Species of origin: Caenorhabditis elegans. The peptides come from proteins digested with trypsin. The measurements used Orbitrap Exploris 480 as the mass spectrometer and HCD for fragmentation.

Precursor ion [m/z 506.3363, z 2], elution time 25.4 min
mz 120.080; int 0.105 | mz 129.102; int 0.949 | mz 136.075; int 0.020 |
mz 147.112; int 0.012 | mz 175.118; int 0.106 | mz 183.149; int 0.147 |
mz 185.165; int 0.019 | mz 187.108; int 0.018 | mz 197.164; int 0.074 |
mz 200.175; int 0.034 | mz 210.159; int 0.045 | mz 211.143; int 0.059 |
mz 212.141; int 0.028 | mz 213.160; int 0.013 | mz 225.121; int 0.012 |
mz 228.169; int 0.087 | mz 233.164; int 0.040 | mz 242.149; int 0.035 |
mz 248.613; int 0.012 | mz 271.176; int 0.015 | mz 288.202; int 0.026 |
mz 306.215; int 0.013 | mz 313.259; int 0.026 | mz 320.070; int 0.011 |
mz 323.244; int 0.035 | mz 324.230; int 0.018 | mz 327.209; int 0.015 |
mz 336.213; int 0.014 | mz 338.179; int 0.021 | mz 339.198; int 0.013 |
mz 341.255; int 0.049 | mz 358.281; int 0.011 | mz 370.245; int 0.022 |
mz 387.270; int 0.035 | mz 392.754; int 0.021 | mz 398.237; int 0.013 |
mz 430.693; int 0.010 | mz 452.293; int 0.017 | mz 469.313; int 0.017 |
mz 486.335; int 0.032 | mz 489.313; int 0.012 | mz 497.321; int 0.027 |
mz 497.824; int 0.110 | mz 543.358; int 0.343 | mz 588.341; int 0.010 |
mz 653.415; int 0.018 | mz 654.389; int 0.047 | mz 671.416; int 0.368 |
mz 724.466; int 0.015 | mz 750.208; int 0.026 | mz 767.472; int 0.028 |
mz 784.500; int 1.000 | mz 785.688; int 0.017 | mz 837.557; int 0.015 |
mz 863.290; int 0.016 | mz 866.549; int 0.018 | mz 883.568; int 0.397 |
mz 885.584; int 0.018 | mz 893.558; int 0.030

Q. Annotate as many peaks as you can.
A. 175.118 (y1) | 288.202 (y2) | 387.270 (y3) | 486.335 (y4) | 543.358 (y5) | 671.416 (y6) | 336.213 (y6^2) | 784.500 (y7) | 392.754 (y7^2) | 883.568 (y8) | 228.169 (b2) | 341.255 (b3) | 469.313 (b4) | 724.466 (b7) | 837.557 (b8) | 271.176 (y2-NH3) | 370.245 (y3-NH3) | 654.389 (y6-NH3) | 767.472 (y7-NH3) | 866.549 (y8-NH3) | 210.159 (b2-H2O) | 211.143 (b2-NH3) | 323.244 (b3-H2O) | 324.230 (b3-NH3) | 200.175 (a2) | 313.259 (a3) | 497.824 (parent-NH3^2) | 185.165 (internal VL-CO) | 213.160 (internal VL) | 242.149 (internal LQ) | 398.237 (internal VLQG)

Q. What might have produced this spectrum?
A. KVLQGVVIR (confidence 0.99)

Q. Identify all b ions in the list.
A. b2, b3, b4, b7 and b8.

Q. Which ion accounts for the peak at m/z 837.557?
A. The ion b8 gives the peak at m/z 837.557; it corresponds to the first 8 residues (KVLQGVVI), charge 1+.

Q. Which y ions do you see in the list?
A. y1, y2, y3, y4, y5, y6, y7 and y8.